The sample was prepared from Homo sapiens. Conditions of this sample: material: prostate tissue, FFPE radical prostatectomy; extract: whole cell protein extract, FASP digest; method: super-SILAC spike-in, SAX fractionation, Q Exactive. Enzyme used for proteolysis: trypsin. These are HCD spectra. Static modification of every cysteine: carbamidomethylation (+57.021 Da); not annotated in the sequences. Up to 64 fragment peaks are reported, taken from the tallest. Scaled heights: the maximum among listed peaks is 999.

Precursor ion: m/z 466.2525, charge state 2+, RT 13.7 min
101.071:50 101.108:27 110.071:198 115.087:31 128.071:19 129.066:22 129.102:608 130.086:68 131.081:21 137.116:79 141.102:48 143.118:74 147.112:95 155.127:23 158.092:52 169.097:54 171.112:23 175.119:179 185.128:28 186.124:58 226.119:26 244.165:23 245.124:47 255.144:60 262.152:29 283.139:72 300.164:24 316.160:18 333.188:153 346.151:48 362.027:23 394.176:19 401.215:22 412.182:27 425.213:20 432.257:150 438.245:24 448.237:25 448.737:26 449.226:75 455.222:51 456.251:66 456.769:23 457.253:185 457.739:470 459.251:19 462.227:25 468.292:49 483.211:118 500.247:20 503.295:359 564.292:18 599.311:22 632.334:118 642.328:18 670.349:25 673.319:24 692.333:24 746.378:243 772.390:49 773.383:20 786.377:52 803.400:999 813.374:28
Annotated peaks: 101.108 a1, 143.118 int(AV-CO), 158.092 y1-NH3, 169.097 b2-NH3, 171.112 int(AV), 175.119 y1, 186.124 b2, 245.124 y2-NH3, 262.152 y2, 283.139 b3-NH3, 300.164 b3, 316.160 y3-NH3, 333.188 y3, 412.182 b4-NH3, 432.257 y4, 457.739 precursor-NH3 2+, 500.247 b5, 503.295 y5, 599.311 b6, 632.334 y6, 670.349 b7, 746.378 y7, 786.377 y8-NH3, 803.400 y8
Ranking: {"KGNEAVASR": "almost certain, 99%"}
Elemental formula: C37H66N14O14
Calculated mass: 930.4883 Da
Precursor error: +2.3 ppm
Matched intensity: 58%
Bonds covered: 8 of 8
Protein: Golgi membrane protein 1 (GOLM1, Q8NBJ4)
Location: 180-188
Taxon: Homo sapiens
Neutral mass: 930.490 Da
Order taken from the database: none